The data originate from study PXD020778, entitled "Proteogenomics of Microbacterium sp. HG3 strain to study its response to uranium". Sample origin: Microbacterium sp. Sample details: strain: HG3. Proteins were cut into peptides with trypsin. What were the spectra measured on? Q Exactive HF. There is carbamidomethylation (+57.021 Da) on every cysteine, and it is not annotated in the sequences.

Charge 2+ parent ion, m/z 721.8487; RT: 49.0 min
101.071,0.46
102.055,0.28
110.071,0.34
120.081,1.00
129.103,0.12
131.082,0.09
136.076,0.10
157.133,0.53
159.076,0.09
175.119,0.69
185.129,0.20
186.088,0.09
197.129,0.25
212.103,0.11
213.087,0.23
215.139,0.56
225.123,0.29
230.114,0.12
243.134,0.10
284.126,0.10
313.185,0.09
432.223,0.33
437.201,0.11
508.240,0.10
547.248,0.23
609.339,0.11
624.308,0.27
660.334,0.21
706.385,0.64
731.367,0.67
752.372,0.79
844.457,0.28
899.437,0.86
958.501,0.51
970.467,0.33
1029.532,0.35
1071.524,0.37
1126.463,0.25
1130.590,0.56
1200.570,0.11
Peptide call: ELETAFGASAYQR
ID confidence: almost certain
Modifications: none
Molecular formula: C63H95N17O22
Calculated monoisotopic mass: 1441.6838 Da
Explained intensity: 51%
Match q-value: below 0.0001
Order taken from the database: E1-L2, G7-A8, S9-Q12
Ions assigned:
imm Q	101.071
a_1	102.055
imm F	120.081
internal-AS-CO	131.082
imm Y	136.076
internal-AS	159.076
y_1	175.119
internal-ASA-H2O	212.103
a_2	215.139
b_2-H2O	225.123
internal-ASA	230.114
b_2	243.134
y_5	624.308
y_7	752.372
y_8	899.437
y_9	970.467
y_10	1071.524
y_11	1200.570
Apparently also in the isolation window: AIQTANIALDAADR, charge 2, m/z 721.88; its peaks: b_2 185.129, b_3 313.185, y_4 432.223, y_5 547.248, y_6 660.334, y_7 731.367, y_8 844.457, y_9 958.501, y_10 1029.532